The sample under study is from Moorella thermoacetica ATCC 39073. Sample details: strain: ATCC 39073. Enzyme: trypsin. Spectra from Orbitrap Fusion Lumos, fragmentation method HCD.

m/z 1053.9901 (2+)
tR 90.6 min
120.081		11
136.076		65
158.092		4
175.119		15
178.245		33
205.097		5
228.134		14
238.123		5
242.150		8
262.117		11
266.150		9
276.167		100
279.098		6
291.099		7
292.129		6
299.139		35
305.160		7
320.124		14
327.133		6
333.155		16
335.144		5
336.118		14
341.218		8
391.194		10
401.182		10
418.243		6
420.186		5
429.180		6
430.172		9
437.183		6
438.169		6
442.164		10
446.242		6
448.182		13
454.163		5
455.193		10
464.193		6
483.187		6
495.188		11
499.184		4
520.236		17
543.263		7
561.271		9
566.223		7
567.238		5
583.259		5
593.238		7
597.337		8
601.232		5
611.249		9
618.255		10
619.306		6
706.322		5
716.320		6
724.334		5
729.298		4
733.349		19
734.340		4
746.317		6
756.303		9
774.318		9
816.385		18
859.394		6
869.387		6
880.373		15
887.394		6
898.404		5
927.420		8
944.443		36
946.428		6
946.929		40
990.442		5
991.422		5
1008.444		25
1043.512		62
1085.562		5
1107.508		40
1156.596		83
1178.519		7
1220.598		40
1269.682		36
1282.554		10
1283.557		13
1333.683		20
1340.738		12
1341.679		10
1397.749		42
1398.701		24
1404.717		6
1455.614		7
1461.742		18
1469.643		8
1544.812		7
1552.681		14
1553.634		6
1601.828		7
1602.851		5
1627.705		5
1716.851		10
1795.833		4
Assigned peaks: 120.08 F immonium | 136.08 Y immonium | 158.09 y_1-NH3 | 175.12 y_1 | 242.15 internal-GAI | 262.12 internal-GFG | 276.17 y_2 | 299.14 a_2 | 320.12 internal-DGF | 327.13 b_2 | 333.16 internal-GFGA | 336.12 internal-YDG | 341.22 internal-IVQ | 391.19 y_3 | 442.16 b_3 | 483.19 internal-YDGF | 499.18 b_4 | 520.24 y_4 | 619.31 y_5 | 716.32 y_6-NH3 | 733.35 y_6 | 746.32 a_7 | 756.30 b_7-H2O | 774.32 b_7 | 816.39 y_7-CH4SO | 869.39 b_8-H2O | 887.39 b_8 | 944.44 y_8-CH4SO | 990.44 y_8-H2O | 991.42 y_8-NH3 | 1008.44 y_8 | 1043.51 y_9-CH4SO | 1107.51 y_9 | 1156.60 y_10-CH4SO | 1220.60 y_10 | 1269.68 y_11-CH4SO | 1333.68 y_11 | 1397.75 y_13-CH4SO | 1404.72 y_12 | 1461.74 y_13 | 1544.81 y_14-CH4SO | 1601.83 y_15-CH4SO | 1716.85 y_16-CH4SO
Possible sequences:
* YYDGFGAIIVQM[Oxidation]NVEDTR, probability 0.99
Modified residues: oxidation on M12
Theoretical neutral mass: 2105.9728 Da
Bond coverage: 15 of 17
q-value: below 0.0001
Precursor neutral mass: 2105.966 Da
Residues the ladder does not order: Q11-M12